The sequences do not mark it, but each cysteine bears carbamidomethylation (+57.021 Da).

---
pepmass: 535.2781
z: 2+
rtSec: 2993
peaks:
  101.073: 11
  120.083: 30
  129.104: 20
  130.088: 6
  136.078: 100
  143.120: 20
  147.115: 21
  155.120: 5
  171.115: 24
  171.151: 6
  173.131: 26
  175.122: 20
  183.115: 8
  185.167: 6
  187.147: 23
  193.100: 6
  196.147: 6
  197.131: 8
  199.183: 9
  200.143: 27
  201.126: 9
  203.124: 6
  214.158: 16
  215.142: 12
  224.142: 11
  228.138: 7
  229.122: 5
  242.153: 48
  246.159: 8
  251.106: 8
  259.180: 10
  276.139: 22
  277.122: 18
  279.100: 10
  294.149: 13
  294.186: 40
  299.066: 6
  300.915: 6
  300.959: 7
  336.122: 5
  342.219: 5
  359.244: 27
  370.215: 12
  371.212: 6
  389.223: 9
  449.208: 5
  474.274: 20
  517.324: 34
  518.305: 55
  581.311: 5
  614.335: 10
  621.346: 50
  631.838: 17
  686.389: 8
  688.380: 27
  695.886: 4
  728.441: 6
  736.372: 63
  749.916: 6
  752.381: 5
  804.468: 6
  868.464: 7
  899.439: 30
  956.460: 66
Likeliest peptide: LGYDFDIAR (confidence 0.99)
Chemical formula: C49H72N12O15
Explained intensity: 45%
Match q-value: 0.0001
Source protein: 3'-5' exonuclease DinG (dinG, A0A1D2LZY0)
Neutral mass: 1068.542 Da
Order not shown by the fragments: none
Interpreted peaks: immonium Y at 136.078, y8+ at 956.460, y6+ at 736.372, y5+ at 621.346, y7+ at 899.439, immonium F at 120.083, y3+ at 359.244, b2+ at 171.115, y1+ at 175.122, y4+ at 474.274, a2+ at 143.120, int YD at 279.100, int DI-CO at 201.126, int YD-CO at 251.106, y2+ at 246.159, int GYD at 336.122, int DI at 229.122, b4+ at 449.208, y3-NH3+ at 342.219

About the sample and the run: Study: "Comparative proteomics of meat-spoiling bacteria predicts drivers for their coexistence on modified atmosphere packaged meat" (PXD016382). Conditions of this sample: material: bacterial cells; medium: meat simulation medium; time: exponential growth phase. Digest: trypsin. Instrument: Q Exactive HF-X; fragmentation: HCD.